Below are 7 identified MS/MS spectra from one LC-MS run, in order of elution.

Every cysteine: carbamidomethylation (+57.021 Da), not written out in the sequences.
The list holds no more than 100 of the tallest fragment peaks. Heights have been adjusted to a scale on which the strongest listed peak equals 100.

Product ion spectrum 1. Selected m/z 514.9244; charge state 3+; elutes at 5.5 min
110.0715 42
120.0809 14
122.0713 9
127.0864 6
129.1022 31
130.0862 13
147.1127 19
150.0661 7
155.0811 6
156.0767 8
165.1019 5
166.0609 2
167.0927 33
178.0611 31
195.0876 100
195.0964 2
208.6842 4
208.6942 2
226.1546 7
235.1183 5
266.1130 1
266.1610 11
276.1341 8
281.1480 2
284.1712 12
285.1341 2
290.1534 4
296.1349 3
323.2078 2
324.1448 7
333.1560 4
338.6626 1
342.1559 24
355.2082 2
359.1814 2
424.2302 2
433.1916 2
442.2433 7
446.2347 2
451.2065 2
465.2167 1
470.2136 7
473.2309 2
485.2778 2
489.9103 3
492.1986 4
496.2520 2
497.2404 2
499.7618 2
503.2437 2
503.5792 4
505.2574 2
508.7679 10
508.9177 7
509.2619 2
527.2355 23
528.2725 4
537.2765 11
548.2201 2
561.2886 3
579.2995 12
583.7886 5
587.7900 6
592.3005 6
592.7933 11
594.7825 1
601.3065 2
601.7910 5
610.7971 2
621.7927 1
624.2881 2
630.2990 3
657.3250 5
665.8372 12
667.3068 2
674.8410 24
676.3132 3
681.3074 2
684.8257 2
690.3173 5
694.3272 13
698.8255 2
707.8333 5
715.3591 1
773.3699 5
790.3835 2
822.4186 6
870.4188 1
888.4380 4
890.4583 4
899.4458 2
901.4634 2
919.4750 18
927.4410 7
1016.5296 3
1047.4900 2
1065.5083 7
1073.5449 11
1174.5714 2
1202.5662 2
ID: GHFQGPPKDHSAHK 99%
Modified residues: none | Intensity explained: 75% | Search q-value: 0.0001 | Taxon: Homo sapiens
Interpreted peaks: 195.0876 b2 | 110.0715 immonium H | 167.0927 a2 | 129.1022 y1-H2O | 674.8410 y12^2 | 342.1559 b3 | 527.2355 b5 | 147.1127 y1 | 919.4750 y8 | 120.0809 immonium F | 130.0862 y1-NH3 | 694.3272 y6 | 284.1712 y2 | 579.2995 y5 | 665.8372 y12-H2O^2 | 537.2765 y10^2 | 1073.5449 y10 | 592.7933 y11-NH3^2 | 266.1610 y2-H2O | 508.7679 y9^2 | 276.1341 internal FQ | 442.2433 y4 | 324.1448 b3-H2O | 470.2136 b4 | 226.1546 internal PK | 508.9177 precursor-H2O^3 | 822.4186 y7 | 127.0864 internal GP-CO | 592.3005 y11-H2O^2 | 155.0811 internal GP | 690.3173 b13-NH3^2 | 528.2725 y10-H2O^2 | 290.1534 y5^2 | 333.1560 internal FQG | 676.3132 y6-H2O | 561.2886 y5-H2O | 1016.5296 y9 | 630.2990 b12^2 | 296.1349 internal HSA | 424.2302 y4-H2O | 698.8255 b13^2 | 281.1480 y5-H2O^2 | 601.3065 y11^2 | 499.7618 y9-H2O^2 | 285.1341 internal HF | 901.4634 y8-H2O | 323.2078 internal PPK | 355.2082 y3 | 433.1916 internal HSAH | 624.2881 b6 | 338.6626 y6-H2O^2 | 594.7825 b11^2

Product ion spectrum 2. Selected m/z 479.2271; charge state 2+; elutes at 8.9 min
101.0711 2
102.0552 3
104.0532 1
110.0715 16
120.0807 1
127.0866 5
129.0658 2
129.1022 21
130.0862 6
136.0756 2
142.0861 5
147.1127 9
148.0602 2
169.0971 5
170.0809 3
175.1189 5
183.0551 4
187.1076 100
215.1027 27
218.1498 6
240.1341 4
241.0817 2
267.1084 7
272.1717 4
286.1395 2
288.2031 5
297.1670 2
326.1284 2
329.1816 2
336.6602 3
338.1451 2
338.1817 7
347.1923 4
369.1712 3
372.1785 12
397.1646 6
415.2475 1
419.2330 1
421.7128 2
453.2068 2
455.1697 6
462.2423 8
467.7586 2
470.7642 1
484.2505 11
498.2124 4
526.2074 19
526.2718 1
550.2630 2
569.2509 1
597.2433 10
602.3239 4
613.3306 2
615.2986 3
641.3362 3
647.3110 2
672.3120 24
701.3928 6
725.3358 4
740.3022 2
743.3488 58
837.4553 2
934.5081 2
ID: DVAGMHEAK 99%
Modified residues: none | Intensity explained: 72% | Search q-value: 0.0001 | Taxon: Homo sapiens
Interpreted peaks: 187.1076 a2 | 743.3488 y7 | 215.1027 b2 | 672.3120 y6 | 129.1022 y1-H2O | 110.0715 immonium H | 372.1785 y7^2 | 484.2505 y4 | 147.1127 y1 | 267.1084 internal HE | 455.1697 internal GMHE | 218.1498 y2 | 130.0862 y1-NH3 | 397.1646 b8-H2O^2 | 347.1923 y3 | 725.3358 y7-H2O | 336.6602 y6^2 | 102.0552 immonium E | 329.1816 y3-H2O | 326.1284 internal GMH | 286.1395 b3 | 129.0658 internal AG | 740.3022 b7 | 338.1451 internal HEA | 421.7128 y8^2 | 101.0711 internal AG-CO | 104.0532 immonium M

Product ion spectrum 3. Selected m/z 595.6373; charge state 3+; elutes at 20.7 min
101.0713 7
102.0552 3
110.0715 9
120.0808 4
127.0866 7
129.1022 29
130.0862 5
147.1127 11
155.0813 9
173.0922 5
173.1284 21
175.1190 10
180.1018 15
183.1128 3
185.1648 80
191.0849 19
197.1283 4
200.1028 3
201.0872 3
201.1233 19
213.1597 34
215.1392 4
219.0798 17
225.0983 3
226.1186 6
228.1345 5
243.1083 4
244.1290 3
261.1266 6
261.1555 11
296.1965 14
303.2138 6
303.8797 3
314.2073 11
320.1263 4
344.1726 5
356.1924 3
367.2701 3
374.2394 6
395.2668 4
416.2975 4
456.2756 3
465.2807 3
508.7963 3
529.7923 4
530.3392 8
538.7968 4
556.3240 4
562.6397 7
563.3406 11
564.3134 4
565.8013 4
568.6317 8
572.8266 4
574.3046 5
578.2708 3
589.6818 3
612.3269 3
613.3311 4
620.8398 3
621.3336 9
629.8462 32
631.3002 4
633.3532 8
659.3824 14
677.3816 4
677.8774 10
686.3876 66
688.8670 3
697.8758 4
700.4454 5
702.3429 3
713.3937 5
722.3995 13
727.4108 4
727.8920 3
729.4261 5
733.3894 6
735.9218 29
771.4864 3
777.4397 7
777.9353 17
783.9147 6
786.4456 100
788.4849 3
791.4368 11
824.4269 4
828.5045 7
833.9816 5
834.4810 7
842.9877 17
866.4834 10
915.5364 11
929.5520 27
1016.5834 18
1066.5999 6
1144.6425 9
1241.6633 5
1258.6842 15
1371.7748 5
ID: M[Oxidation]ATAEAQSLHQQVLNK 90%
Modified residues: oxidation on M1 | Intensity explained: 18% | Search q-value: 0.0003 | Taxon: Homo sapiens
Interpreted peaks: 129.1022 y1-H2O | 191.0849 a2 | 219.0798 b2 | 147.1127 y1 | 261.1555 y2 | 866.4834 y7 | 110.0715 immonium H | 155.0813 b2-CH4SO | 633.3532 y11^2 | 101.0713 immonium Q | 374.2394 y3 | 783.9147 y14^2 | 733.3894 y13^2 | 1066.5999 y9 | 130.0862 y1-NH3 | 574.3046 precursor-CH4SO^3 | 729.4261 y6 | 697.8758 y12^2 | 320.1263 b3 | 244.1290 y2-NH3 | 688.8670 y12-H2O^2 | 102.0552 immonium E

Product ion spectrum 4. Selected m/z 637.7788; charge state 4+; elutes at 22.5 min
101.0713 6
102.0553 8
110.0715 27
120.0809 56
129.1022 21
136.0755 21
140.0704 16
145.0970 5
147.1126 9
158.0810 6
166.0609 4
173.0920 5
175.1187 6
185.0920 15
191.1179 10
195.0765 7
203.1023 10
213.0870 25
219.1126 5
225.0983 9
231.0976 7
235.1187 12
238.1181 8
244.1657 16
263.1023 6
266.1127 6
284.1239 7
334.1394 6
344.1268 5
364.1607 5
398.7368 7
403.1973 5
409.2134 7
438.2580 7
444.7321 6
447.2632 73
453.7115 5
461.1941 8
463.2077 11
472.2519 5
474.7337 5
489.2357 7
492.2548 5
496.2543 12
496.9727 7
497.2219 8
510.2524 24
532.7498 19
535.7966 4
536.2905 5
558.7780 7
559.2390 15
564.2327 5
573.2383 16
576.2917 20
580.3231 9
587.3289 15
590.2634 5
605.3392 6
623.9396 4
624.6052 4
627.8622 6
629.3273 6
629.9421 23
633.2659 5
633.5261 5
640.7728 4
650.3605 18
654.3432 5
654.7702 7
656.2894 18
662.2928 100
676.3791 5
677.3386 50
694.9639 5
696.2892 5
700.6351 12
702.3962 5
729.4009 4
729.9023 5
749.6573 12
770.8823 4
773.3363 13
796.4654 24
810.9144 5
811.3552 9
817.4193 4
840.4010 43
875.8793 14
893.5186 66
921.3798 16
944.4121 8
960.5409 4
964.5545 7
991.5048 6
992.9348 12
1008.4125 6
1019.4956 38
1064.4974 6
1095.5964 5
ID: ETAFDPHEGRNDDSHYTLCQR 99%
Modified residues: only the fixed ones | Intensity explained: 48% | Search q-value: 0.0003 | Taxon: Homo sapiens
Interpreted peaks: 662.2928 y16^3 | 120.0809 immonium F | 677.3386 y5 | 840.4010 y6 | 110.0715 immonium H | 213.0870 b2-H2O | 629.9421 y15^3 | 136.0755 immonium Y | 576.2917 y4 | 532.7498 y8^2 | 875.8793 y14^2 | 773.3363 y19^3 | 992.9348 y16^2 | 235.1187 internal PH | 700.6351 y17^3 | 749.6573 y18^3 | 463.2077 y3 | 191.1179 internal AF-CO | 203.1023 a2 | 811.3552 y13^2 | 225.0983 internal SH | 102.0553 a1 | 944.4121 y15^2 | 284.1239 b3-H2O | 489.2357 y7^2 | 231.0976 b2 | 175.1187 y1 | 334.1394 internal AFD | 1064.4974 y8 | 263.1023 internal FD | 101.0713 immonium Q | 696.2892 y11-NH3^2 | 145.0970 internal TA-CO | 633.5261 precursor-NH3^4 | 219.1126 internal AF | 173.0920 internal TA | 590.2634 y9^2 | 364.1607 internal PHE | 564.2327 b5

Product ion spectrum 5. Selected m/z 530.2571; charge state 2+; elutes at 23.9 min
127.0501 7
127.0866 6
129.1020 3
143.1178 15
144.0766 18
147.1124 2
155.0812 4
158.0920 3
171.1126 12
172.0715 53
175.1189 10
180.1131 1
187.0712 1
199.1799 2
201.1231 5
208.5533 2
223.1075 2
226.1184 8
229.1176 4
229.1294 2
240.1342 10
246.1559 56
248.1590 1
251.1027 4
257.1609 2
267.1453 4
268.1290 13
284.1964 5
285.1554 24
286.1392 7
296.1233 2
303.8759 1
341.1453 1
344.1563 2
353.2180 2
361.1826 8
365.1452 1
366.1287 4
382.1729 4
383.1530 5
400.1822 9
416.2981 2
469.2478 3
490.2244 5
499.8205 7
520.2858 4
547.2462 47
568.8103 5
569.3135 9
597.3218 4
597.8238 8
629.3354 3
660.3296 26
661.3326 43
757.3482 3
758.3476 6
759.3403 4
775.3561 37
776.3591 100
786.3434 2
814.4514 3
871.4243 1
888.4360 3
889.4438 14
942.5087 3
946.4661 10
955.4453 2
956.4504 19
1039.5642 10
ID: NGLDLGEDAR 99%
Modified residues: none | Intensity explained: 53% | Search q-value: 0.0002 | Taxon: Homo sapiens
Interpreted peaks: 246.1559 y2 | 172.0715 b2 | 547.2462 y5 | 775.3561 y7 | 660.3296 y6 | 285.1554 b3 | 144.0766 a2 | 143.1178 internal GL-CO | 268.1290 b3-NH3 | 171.1126 internal GL | 175.1189 y1 | 400.1822 b4 | 361.1826 y3 | 286.1392 internal GLD | 201.1231 internal LD-CO | 383.1530 b4-NH3 | 490.2244 y4 | 382.1729 b4-H2O | 229.1176 internal LD | 267.1453 b3-H2O | 888.4360 y8 | 158.0920 y1-NH3 | 757.3482 y7-H2O | 229.1294 y2-NH3 | 344.1563 y3-NH3 | 257.1609 a3 | 187.0712 internal GE

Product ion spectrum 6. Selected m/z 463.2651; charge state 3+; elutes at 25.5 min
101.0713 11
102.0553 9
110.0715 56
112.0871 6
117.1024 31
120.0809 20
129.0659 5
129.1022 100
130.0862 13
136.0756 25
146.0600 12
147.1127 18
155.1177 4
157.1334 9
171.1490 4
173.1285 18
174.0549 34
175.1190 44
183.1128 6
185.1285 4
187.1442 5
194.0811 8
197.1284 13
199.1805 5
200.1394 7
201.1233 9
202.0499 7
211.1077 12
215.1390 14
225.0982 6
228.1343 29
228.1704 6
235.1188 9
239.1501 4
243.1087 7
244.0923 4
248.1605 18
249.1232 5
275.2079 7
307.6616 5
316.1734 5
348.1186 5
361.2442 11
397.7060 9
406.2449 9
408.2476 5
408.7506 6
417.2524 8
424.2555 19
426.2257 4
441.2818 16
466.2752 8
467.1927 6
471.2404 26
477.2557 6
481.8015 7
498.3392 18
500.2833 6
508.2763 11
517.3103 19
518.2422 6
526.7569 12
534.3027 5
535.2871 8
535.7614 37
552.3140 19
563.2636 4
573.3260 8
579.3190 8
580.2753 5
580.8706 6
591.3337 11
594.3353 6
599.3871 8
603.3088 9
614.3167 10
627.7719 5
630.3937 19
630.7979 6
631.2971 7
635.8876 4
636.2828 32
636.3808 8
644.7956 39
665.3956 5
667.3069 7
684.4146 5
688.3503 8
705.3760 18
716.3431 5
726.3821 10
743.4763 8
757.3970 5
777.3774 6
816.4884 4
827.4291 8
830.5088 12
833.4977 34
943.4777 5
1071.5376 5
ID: ELKAQLNETLTK 90%
Modified residues: none | Intensity explained: 23% | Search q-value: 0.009 | Taxon: Homo sapiens
Interpreted peaks: 129.1022 y1-H2O | 424.2555 b4-H2O | 552.3140 b5-H2O | 248.1605 y2 | 705.3760 y6 | 147.1127 y1 | 215.1390 a2 | 130.0862 y1-NH3 | 101.0713 immonium Q | 591.3337 y5 | 361.2442 y3 | 102.0553 a1 | 573.3260 y10^2 | 688.3503 y6-NH3 | 665.3956 b6-H2O
Further peaks fit a co-eluting peptide: VQLLHSQNTSLINQKK (4+), giving 228.1343 b2 | 275.2079 y2 | 517.3103 y4 | 630.3937 y5 | 743.4763 y6 | 830.5088 y7

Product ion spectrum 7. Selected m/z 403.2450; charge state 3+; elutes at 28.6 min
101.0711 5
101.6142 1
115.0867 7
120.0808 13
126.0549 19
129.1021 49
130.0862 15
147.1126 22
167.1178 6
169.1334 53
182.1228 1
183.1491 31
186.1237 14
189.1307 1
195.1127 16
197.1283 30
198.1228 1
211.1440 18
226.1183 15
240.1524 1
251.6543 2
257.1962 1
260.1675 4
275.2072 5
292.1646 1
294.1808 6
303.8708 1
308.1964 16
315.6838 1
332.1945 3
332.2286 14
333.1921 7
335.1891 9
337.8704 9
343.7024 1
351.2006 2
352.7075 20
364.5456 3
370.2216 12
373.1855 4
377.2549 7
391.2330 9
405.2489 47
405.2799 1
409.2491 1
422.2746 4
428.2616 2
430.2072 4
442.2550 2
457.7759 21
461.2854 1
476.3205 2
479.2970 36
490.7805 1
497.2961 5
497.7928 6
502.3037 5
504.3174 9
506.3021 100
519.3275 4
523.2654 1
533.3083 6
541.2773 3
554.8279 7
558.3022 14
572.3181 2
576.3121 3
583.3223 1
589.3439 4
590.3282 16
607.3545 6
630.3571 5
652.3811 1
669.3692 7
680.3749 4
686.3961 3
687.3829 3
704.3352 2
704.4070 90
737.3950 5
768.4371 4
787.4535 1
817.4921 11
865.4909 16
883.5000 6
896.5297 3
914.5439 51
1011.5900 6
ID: VPPPLPQFGKK 99%
Modified residues: none | Intensity explained: 86% | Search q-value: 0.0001 | Taxon: Homo sapiens
Interpreted peaks: 506.3021 y9^2 | 704.4070 y6 | 169.1334 a2 | 914.5439 y8 | 129.1021 y1-H2O | 405.2489 internal PPPL | 479.2970 y4 | 183.1491 internal PL-CO | 197.1283 b2 | 147.1126 y1 | 457.7759 y8^2 | 352.7075 y6^2 | 211.1440 internal PL | 590.3282 y5-NH3 | 195.1127 internal PP | 308.1964 internal PPL | 226.1183 internal PQ | 130.0862 y1-NH3 | 332.2286 y3 | 186.1237 internal GK | 558.3022 internal PQFGK | 120.0808 immonium F | 370.2216 y10^3 | 817.4921 y7 | 391.2330 b4 | 504.3174 b5 | 337.8704 y9^3 | 554.8279 y10^2 | 333.1921 internal FGK | 497.7928 y9-NH3^2 | 533.3083 internal PPLPQ | 167.1178 internal PP-CO | 1011.5900 y9 | 607.3545 y5 | 294.1808 b3 | 275.2072 y2 | 630.3571 internal PPPLPQ | 101.0711 immonium Q | 502.3037 internal PPPLP | 373.1855 internal PQF | 680.3749 internal PPLPQF | 430.2072 internal PQFG | 687.3829 y6-NH3 | 476.3205 a5 | 292.1646 internal PPP | 409.2491 y7^2 | 583.3223 internal PLPQF | 257.1962 y2-H2O | 240.1524 y4^2 | 461.2854 y4-H2O | 198.1228 internal PQ-CO

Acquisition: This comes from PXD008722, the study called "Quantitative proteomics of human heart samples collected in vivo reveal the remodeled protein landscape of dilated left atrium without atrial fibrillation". Taxon: Homo sapiens. Sample conditions: material: right atrium biopsy; clinical group: mitral valve regurgitation; fraction: 6. The sample was digested using trypsin. Fragmentation: HCD; instrument: Q Exactive.